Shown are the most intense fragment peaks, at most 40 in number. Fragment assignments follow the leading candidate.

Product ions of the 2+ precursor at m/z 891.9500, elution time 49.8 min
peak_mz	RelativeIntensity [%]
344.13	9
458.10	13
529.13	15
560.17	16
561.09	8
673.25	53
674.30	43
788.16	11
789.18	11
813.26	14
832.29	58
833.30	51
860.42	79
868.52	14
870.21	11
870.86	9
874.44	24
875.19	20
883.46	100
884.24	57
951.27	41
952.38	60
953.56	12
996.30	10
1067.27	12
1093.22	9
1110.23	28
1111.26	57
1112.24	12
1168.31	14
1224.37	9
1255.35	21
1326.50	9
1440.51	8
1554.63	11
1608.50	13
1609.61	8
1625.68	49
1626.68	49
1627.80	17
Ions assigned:
b1	344.13
b2	458.10
b3	529.13
y3	560.17
y4	673.25
y5	788.16
b6	832.29
y6	951.27
b8	1110.23
Assignment: (+229.16)-NNASTDYDLSD(-18.01)K(+229.16) [0.60]; (+229.16)-NNASTDYDLS(-18.01)DK(+229.16) [0.30]
The site of the modification is ambiguous.
Protein: Large ribosomal subunit protein uL3 (RPL3, P39023)
Species: Homo sapiens

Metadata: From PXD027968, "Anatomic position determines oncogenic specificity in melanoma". Material from Homo sapiens was analysed. Conditions of this sample: strain: WM3918; material: melanoma cells; genotype: CRKL overexpression; extract: anti-V5 immunoprecipitation; multiplexed groups: V5-tagged CRKL bait (6 replicates) and untagged CRKL control (5 replicates). The peptides result from digestion with trypsin. Acquired on Orbitrap Fusion Lumos with CID. Fragment masses are of low resolution, good to about 0.5 m/z.